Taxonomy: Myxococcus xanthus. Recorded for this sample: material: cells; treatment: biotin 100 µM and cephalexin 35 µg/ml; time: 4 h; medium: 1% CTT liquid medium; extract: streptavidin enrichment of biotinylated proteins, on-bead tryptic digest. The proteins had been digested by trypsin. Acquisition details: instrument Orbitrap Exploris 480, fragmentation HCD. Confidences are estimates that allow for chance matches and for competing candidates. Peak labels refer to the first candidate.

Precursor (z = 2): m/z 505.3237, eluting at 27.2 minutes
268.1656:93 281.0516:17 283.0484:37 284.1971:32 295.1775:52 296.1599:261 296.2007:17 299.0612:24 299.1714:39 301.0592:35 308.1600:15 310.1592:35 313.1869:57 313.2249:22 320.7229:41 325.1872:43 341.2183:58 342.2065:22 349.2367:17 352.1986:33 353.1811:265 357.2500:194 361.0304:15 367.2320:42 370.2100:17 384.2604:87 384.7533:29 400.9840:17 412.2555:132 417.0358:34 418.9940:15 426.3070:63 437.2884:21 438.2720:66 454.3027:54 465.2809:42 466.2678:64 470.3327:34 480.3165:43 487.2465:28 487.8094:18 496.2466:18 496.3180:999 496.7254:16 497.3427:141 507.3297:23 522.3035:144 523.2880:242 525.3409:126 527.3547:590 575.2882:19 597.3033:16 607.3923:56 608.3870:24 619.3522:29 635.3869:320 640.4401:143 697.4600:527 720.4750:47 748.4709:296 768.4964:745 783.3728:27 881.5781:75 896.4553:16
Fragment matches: [(284.1971, "int(LGL)"), (295.1775, "b3-H2O"), (296.1599, "b3-NH3"), (299.1714, "int(AGLG)"), (313.1869, "b3"), (320.7229, "y6^2"), (341.2183, "int(GLGL)"), (349.2367, "y7^2"), (352.1986, "b4-H2O"), (353.1811, "b4-NH3"), (357.2500, "y3"), (370.2100, "b4"), (384.7533, "y8^2"), (465.2809, "b5-H2O"), (466.2678, "b5-NH3"), (470.3327, "y4"), (496.3180, "precursor-H2O^2"), (522.3035, "b6-H2O"), (523.2880, "b6-NH3"), (527.3547, "y5"), (635.3869, "b7-H2O"), (640.4401, "y6"), (697.4600, "y7"), (748.4709, "b8-H2O"), (768.4964, "y8"), (881.5781, "y9")]
Candidates, best first:
  QLAGLGLLPK | 99%
Modified residues: none | Calculated monoisotopic mass: 1008.6332 Da | Error: -0.3 ppm | Intensity explained: 77% | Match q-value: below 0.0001 | Precursor neutral mass: 1008.633 Da | Order taken from the database: L8-K10